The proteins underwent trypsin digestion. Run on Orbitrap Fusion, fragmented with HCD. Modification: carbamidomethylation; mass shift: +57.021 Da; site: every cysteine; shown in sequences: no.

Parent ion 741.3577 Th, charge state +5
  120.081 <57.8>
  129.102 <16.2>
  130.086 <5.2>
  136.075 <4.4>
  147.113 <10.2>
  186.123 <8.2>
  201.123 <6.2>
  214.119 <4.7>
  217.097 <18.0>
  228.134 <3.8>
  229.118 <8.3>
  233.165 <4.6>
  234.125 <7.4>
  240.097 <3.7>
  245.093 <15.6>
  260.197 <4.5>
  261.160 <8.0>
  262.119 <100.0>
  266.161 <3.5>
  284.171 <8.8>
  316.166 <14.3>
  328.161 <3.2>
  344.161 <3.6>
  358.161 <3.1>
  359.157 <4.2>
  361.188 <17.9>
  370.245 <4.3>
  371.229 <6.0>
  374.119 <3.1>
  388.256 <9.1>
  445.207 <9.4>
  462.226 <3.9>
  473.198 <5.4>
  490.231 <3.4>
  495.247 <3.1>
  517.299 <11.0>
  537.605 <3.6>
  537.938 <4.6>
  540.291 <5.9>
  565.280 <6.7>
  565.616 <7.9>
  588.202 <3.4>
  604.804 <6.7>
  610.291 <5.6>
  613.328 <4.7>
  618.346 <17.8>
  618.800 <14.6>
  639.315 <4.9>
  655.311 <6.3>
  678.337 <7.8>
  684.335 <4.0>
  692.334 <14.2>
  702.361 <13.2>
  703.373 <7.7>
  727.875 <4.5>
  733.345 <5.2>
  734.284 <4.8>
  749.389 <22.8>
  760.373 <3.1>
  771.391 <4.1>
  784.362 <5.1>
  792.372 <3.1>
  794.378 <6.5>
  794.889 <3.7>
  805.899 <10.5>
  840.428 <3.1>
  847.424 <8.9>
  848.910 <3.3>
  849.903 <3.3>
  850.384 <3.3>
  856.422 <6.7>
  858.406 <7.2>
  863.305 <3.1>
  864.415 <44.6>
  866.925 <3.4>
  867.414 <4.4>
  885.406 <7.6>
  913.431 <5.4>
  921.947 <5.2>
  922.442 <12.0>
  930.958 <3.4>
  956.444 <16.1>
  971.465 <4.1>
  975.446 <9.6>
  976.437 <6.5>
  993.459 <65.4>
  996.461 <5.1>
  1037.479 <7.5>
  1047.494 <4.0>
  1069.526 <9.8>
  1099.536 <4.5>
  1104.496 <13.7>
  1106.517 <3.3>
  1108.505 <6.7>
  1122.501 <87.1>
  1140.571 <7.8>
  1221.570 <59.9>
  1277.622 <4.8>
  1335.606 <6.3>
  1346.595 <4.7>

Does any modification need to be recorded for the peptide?
No, none to report.

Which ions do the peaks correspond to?
* 147.113 = y1
* 284.171 = y2
* 540.291 = y4
* 655.311 = y5
* 328.161 = y5++
* 784.362 = y6
* 885.406 = y7
* 956.444 = y8
* 1069.526 = y9
* 1140.571 = y10
* 1277.622 = y11
* 639.315 = y11++
* 866.925 = y15++
* 930.958 = y16++
* 996.461 = y17++
* 703.373 = b6
* 840.428 = b7
* 971.465 = b8
* 1099.536 = b9
* 618.800 = b10++
* 692.334 = b11++
* 805.899 = b13++
* 537.605 = b13+++
* 856.422 = b14++
* 921.947 = b15++
* 129.102 = y1-H2O
* 130.086 = y1-NH3
* 266.161 = y2-H2O
* 794.378 = y14-NH3++
* 858.406 = y15-NH3++
* 922.442 = y16-NH3++
* 610.291 = b10-NH3++
* 733.345 = b12-NH3++
* 847.424 = b14-H2O++
* 913.431 = b15-NH3++
* 120.081 = immonium F
* 537.938 = b13+++ M+1

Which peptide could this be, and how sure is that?
KIDAFQHMQHFVQTMQQQAQHAIATEDQQHK [99%]
Another precursor seems to contribute: FNVEEDMTEQIK (2+), giving y2 260.197, b2 262.119, b3 361.188, y3 388.256, b4 490.231, y4 517.299, y5 618.346, y6 749.389, y7 864.415, y8 993.459, y9 1122.501, y10 1221.570, y11 1335.606